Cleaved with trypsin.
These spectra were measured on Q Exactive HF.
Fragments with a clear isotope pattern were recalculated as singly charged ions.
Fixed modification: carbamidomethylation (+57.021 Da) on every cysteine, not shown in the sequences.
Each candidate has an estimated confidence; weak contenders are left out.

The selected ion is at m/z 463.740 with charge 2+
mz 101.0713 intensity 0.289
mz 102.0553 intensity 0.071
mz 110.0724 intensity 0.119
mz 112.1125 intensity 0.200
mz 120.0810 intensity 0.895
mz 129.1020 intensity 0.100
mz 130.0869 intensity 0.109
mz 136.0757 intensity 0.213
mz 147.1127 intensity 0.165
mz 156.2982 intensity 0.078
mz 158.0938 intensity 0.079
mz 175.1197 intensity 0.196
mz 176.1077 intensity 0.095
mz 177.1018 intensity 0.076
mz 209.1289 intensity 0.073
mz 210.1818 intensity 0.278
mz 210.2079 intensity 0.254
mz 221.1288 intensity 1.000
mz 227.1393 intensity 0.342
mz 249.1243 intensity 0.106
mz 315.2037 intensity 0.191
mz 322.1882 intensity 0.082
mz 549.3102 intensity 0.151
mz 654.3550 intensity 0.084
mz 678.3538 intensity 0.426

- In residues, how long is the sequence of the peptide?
  Peptide length = 7 residues.

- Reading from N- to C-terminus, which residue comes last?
  Arginine, symbol R.

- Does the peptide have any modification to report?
  None to report.

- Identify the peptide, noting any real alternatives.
  TFENIFR (98%)

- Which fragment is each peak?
  175.12 (y1); 322.19 (y2); 549.31 (y4); 678.35 (y5); 249.12 (b2); 158.09 (y1-NH3); 221.13 (a2); 102.06 (imm E); 120.08 (imm F)

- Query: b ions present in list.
  b2.